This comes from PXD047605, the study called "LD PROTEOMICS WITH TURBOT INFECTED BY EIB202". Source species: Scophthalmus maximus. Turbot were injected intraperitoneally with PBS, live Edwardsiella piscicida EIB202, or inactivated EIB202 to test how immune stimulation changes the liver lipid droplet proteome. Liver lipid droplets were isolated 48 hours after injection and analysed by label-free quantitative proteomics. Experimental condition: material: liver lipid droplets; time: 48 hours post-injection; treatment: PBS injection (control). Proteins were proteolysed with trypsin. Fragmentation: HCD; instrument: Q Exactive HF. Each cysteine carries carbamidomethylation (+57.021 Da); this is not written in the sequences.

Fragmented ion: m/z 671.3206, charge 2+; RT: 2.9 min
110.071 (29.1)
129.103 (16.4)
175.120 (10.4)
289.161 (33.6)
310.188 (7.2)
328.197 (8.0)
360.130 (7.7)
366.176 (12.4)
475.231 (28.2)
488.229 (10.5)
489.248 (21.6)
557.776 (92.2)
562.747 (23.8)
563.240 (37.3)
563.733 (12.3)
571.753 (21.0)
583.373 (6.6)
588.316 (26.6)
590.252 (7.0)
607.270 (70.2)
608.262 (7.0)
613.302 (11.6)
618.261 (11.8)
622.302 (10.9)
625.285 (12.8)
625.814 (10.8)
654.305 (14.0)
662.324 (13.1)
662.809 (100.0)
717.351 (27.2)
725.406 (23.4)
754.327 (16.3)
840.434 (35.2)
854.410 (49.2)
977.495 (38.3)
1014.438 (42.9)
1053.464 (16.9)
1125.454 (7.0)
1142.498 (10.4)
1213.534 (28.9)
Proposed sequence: KAQCHELGENR, confident, 99%
Mass error: +0.8 ppm | Share of listed intensity explained: 57% | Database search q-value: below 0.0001
Marked peaks: 110.071: immonium H; 175.120: y1; 289.161: y2; 310.188: b3-H2O; 328.197: b3; 360.130: int. AQC; 488.229: b4; 562.747: y9-H2O++; 563.240: y9-NH3++; 571.753: y9++; 607.270: y10++; 608.262: b5-NH3; 625.285: b5; 662.809: precursor-NH3++; 717.351: y6; 754.327: b6; 854.410: y7; 1014.438: y8; 1142.498: y9; 1213.534: y10